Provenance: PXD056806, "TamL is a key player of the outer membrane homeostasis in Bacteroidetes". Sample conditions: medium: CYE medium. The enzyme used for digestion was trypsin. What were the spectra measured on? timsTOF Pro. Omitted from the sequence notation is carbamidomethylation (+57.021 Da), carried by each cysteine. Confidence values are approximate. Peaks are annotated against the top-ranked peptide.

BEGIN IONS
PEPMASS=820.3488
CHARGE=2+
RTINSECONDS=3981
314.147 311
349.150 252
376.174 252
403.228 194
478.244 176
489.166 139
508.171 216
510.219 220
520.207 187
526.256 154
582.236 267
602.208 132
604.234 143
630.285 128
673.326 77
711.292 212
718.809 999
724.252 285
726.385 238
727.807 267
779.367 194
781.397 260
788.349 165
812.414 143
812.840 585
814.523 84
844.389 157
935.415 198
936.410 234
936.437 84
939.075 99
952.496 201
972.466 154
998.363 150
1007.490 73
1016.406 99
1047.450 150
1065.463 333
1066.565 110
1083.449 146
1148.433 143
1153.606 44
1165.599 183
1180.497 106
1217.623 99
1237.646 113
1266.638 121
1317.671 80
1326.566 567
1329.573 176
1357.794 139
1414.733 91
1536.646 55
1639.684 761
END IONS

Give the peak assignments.
b3 at 314.147; int(QFDE) at 520.207; y4 at 526.256; y5 at 673.326; y11-H2O(2+) at 718.809; y11(2+) at 727.807; y6 at 788.349; y7 at 935.415; y7 iso1 at 936.410; y8-NH3 at 1047.450; y10 at 1326.566

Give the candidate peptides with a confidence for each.
NAQFDEFDFSYEK
Match probability: 0.99
Next best: none in contention

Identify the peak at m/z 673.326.
The ion y5 gives the peak at m/z 673.326; it corresponds to the last 5 residues (FSYEK), charge 1+.